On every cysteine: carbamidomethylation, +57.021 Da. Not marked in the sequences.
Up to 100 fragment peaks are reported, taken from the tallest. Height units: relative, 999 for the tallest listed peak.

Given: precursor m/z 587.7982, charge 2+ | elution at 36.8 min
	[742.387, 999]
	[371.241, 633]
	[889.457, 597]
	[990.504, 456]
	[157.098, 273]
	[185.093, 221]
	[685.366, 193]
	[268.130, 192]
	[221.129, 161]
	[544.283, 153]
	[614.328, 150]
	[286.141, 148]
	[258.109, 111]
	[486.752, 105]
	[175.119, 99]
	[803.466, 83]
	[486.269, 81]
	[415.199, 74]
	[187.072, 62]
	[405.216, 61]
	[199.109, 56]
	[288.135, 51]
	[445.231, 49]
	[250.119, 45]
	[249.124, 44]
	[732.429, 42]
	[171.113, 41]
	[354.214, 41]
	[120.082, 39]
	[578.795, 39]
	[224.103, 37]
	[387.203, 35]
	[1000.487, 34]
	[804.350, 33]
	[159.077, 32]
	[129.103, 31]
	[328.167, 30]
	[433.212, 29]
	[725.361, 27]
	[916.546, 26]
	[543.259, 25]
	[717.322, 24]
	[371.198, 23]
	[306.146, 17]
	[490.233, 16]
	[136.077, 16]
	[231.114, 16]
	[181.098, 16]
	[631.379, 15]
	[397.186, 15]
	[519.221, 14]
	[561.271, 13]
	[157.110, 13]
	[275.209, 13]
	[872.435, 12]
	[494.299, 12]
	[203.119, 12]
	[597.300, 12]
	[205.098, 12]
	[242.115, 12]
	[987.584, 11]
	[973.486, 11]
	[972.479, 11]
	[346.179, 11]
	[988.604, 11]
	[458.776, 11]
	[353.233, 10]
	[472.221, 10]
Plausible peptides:
1) SPTFGAQDPVR, probability 0.99
Formula: C51H79N15O17
Precursor error: +3.4 ppm
Backbone bonds with an ion: 9 of 10
Organism: Homo sapiens
Marked peaks:
mz,ion
120.082,imm F
157.098,a2
157.110,y1-H2O
171.113,internal-PT-CO
175.119,y1
181.098,internal-PT-H2O
185.093,b2
199.109,internal-PT
205.098,internal-FG
221.129,internal-TF-CO
231.114,internal-TF-H2O
249.124,internal-TF
268.130,b3-H2O
286.141,b3
288.135,internal-TFG-H2O
306.146,internal-TFG
328.167,internal-PTF-H2O
346.179,internal-PTF
353.233,y3-H2O
354.214,y3-NH3
371.241,y3
405.216,a4
415.199,b4-H2O
433.212,b4
445.231,y8^2
472.221,b5-H2O
486.269,y4
486.752,y9-H2O^2
490.233,b5
543.259,b6-H2O
544.283,y10^2
561.271,b6
578.795,precursor-H2O^2
597.300,y5-NH3
614.328,y5
685.366,y6
725.361,y7-NH3
742.387,y7
804.350,b8
872.435,y8-NH3
889.457,y8
972.479,a10
973.486,y9-NH3
990.504,y9
1000.487,b10

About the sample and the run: Sample from Homo sapiens. The fragmentation method was HCD.